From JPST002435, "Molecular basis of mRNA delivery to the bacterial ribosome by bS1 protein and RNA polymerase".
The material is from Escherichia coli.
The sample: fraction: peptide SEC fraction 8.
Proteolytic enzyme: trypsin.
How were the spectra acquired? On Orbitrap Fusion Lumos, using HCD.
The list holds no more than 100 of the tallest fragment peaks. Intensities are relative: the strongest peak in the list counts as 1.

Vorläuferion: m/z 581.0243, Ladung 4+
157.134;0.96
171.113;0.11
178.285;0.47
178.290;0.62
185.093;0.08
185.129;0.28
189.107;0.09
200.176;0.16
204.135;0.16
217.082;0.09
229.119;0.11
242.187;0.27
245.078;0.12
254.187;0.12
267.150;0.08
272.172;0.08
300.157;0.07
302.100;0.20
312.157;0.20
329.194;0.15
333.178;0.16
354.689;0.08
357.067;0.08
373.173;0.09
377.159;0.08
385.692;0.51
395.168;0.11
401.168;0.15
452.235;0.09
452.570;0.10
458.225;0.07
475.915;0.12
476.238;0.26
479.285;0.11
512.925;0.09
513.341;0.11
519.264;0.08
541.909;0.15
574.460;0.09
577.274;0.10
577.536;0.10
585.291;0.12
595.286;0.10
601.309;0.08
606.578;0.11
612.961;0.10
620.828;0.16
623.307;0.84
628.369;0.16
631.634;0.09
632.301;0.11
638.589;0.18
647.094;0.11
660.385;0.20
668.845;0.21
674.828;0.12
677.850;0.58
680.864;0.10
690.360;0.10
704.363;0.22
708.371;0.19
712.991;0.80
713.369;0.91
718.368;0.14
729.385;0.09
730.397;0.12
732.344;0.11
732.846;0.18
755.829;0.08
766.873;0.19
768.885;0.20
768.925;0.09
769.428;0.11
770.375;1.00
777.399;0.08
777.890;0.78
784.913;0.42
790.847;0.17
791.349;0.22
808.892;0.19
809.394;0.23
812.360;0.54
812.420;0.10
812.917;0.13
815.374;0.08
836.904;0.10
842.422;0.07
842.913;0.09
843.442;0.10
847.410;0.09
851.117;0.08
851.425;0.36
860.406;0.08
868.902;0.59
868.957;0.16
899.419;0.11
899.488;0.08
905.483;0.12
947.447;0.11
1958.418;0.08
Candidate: ALDEGVIC(+57.02)DM(+15.99)FEGHAPYKPR
Chance of being right: 99%
PTMs: carbamidomethylation on C8 and oxidation on M10 | Formula: C101H153N27O32S2 | Bond coverage: 10 of 19 | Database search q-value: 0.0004 | From protein: Uncharacterized protein YjjI (yjjI, P37342) | Protein positions: 51-70 | Taxon: Escherichia coli | Neutral mass: 2320.068 Da | Order not fixed by the main ion series: A1-L2, G5-V6, F11-A15, P16-K18, P19-R20
Assignments:
mz,ion
272.172,y2
660.385,y5
601.309,y10^2
674.828,y11^2
732.344,y12^2
812.360,y13^2
541.909,y13^3
868.902,y14^2
631.634,y16^3
712.991,y18^3
185.129,b2
300.157,b3
585.291,b6
519.264,y9-17^2
836.904,y14-64^2
157.134,a2
302.100,internal DEG
395.168,internal EGHA
401.168,internal DEGV
732.846,y12^2 13C